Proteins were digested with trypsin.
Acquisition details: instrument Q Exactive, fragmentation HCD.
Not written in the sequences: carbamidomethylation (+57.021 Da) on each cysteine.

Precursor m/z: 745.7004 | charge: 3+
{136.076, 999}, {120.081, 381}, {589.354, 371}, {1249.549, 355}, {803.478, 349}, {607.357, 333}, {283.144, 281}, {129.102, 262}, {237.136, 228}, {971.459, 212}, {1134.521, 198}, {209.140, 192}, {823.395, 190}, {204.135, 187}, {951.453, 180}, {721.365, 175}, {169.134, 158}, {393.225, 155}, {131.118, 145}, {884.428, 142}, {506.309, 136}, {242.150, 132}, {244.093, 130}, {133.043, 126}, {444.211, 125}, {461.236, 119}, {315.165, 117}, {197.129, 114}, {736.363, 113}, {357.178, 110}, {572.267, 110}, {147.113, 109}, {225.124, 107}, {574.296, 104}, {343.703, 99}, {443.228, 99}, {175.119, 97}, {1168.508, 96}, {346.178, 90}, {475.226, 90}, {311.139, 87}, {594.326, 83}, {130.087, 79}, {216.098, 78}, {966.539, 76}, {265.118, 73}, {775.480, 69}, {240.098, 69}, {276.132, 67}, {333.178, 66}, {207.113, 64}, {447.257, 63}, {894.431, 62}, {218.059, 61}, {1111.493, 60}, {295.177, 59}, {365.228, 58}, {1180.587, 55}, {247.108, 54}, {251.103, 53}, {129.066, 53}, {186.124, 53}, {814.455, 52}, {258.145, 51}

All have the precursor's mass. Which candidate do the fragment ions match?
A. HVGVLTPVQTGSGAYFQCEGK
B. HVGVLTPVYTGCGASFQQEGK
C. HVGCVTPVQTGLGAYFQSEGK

Answer: B
b and y ions that find a matching peak: 11 for A, 16 for B and 5 for C.

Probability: 99%
Assigned peaks:
136.076 imm(Y)
120.081 imm(F)
803.478 b(8)
607.357 b(6)
129.102 y(1)-H2O
237.136 b(2)
209.140 a(2)
823.395 y(7)
204.135 y(2)
951.453 y(9)
169.134 int PV-CO
393.225 b(4)
506.309 b(5)
133.043 imm(C(cam))
444.211 y(4)-NH3
461.236 y(4)
315.165 y(3)-H2O
197.129 int PV
736.363 y(6)
572.267 y(5)-NH3
147.113 y(1)
343.703 b(7)-H2O++
443.228 y(4)-H2O
1168.508 y(11)
130.087 y(1)-NH3
216.098 int GAS
966.539 b(9)
265.118 int YT
775.480 a(8)
276.132 int FQ
333.178 y(3)
894.431 y(8)
218.059 int GC
1111.493 y(10)
295.177 b(6)-H2O++
365.228 a(4)
247.108 int YT-H2O
129.066 int GA
186.124 y(2)-H2O